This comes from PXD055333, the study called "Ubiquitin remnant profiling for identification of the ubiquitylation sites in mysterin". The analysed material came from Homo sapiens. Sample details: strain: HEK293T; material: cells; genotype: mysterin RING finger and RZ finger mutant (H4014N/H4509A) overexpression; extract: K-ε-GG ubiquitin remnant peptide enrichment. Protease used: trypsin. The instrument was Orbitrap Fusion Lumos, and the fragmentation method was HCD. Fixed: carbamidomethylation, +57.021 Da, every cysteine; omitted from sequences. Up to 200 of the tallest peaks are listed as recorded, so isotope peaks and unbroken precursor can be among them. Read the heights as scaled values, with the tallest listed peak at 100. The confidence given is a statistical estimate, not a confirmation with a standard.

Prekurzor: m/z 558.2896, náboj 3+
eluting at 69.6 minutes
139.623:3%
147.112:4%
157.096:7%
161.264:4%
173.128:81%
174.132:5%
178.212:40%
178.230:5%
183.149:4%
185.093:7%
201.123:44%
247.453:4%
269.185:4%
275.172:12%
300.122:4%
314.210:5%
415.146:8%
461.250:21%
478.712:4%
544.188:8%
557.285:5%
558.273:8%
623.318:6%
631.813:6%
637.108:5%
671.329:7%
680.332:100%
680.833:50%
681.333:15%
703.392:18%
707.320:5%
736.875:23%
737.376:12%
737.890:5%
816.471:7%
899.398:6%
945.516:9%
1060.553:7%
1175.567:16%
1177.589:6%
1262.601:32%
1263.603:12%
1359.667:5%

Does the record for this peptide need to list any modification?
Yes - a diglycine remnant of ubiquitin on K10.

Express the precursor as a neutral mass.
1671.847 Da, calculated as (m/z − 1.00728) × 3.

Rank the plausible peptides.
* SLLPSDDELK[GG]WGAK (0.99)

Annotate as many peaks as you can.
147.112 (y1), 157.096 (internal PS-CO), 173.128 (a2), 174.132 (a2 isotope), 185.093 (internal PS), 201.123 (b2), 275.172 (y3), 300.122 (internal PSD), 314.210 (b3), 415.146 (internal PSDD), 461.250 (y4), 544.188 (internal PSDDE), 557.285 (internal K[GG]WGA), 631.813 (y10^2+), 671.329 (y11-H2O^2+), 680.332 (y11^2+), 680.833 (y11^2+ isotope), 681.333 (y11^2+ 2nd isotope), 703.392 (y5), 736.875 (y12^2+), 737.376 (y12^2+ isotope), 816.471 (y6), 945.516 (y7), 1060.553 (y8), 1175.567 (y9), 1262.601 (y10), 1263.603 (y10 isotope), 1359.667 (y11)

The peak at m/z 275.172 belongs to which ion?
That's y3 at m/z 275.172, in other words the last 3 residues (GAK), charge 1+.

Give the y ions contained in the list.
y1, y3, y4, y5, y6, y7, y8, y9, y10, y11 and y12.

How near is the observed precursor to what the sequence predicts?
We calculate m/z 558.2895, so the error is +0.1 ppm.